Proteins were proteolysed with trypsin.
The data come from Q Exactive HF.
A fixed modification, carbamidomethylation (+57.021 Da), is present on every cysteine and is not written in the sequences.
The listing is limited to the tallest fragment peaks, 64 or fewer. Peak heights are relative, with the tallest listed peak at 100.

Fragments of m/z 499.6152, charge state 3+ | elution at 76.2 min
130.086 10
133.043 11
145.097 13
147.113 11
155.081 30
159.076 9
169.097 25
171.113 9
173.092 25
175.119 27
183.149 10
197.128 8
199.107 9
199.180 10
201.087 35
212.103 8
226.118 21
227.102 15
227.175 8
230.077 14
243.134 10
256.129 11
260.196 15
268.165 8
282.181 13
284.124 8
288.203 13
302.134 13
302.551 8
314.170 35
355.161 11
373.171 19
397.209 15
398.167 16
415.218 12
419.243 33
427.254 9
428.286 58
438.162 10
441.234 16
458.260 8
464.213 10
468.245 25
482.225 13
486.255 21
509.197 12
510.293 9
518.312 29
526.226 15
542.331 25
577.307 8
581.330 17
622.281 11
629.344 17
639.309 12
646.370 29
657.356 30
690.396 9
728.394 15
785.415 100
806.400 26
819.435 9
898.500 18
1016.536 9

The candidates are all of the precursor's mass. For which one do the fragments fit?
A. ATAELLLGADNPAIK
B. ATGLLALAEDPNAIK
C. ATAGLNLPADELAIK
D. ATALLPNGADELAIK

ATAELLLGADNPAIK, choice A. Counting the matched b and y ions gives 11 for A, 5 for B, 3 for C and 3 for D.

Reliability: almost certain
Ions assigned: 130.086 y1-NH3; 145.097 a2; 147.113 y1; 155.081 b2-H2O; 169.097 internal-PA; 171.113 internal-LG; 173.092 b2; 199.180 internal-LL-CO; 201.087 internal-AE; 212.103 internal-NP; 226.118 b3-H2O; 227.175 internal-LL; 230.077 internal-DN; 243.134 internal-EL; 260.196 y2; 282.181 internal-PAI; 284.124 internal-TAE-H2O; 302.134 internal-TAE; 314.170 internal-AEL; 355.161 b4-H2O; 373.171 b4; 398.167 internal-ADNP; 415.218 internal-TAEL; 427.254 internal-AELL; 428.286 y4; 458.260 a5; 468.245 b5-H2O; 486.255 b5; 542.331 y5; 581.330 b6-H2O; 657.356 y6; 728.394 y7; 785.415 y8; 898.500 y9